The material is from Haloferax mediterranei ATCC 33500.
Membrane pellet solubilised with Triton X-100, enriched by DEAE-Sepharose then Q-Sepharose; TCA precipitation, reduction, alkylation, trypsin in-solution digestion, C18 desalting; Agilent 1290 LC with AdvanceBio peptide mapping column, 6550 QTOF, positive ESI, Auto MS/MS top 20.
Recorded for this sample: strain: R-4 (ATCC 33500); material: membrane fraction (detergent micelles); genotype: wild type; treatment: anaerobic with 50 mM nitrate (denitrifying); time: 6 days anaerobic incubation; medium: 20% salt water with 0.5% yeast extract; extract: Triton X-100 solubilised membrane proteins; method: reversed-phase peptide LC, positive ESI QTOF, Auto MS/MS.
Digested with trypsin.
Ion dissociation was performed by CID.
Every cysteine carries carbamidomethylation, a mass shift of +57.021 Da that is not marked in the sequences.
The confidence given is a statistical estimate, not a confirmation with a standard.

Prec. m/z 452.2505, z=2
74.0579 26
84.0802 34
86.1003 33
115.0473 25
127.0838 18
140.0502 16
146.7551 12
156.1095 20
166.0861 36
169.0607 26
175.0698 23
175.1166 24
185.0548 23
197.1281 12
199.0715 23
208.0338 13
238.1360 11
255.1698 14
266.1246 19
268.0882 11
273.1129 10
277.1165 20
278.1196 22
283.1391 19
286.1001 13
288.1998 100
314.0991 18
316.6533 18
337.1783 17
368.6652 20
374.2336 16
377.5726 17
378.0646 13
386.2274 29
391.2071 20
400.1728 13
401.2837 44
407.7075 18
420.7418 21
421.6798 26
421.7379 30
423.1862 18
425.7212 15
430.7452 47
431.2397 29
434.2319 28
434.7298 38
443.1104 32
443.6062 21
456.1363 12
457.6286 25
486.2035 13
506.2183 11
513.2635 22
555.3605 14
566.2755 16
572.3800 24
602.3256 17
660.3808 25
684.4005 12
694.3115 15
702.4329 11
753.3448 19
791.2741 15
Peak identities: y1 (175.12); y2 (288.20); y3 (401.28); y4 (572.38); y4-17 (555.36); y5-17 (684.40); y6-17(2+) (386.23); b2-18 (185.05); b3-18 (314.10); a2 (175.07)
Proposed peptide: DSEK[Carbamyl]LLR
Confidence: 90%
Other possibilities: none
PTMs: carbamylation on K4; Chemical formula: C37H66N12O14; Precursor mass error: +4.8 ppm; Explained intensity: 22%; Cleavages seen: 4 of 6; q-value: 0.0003; Protein match: Respiratory nitrate reductase subunit alpha (narG, I3R9M9); Residues: 859-865; Species: Haloferax mediterranei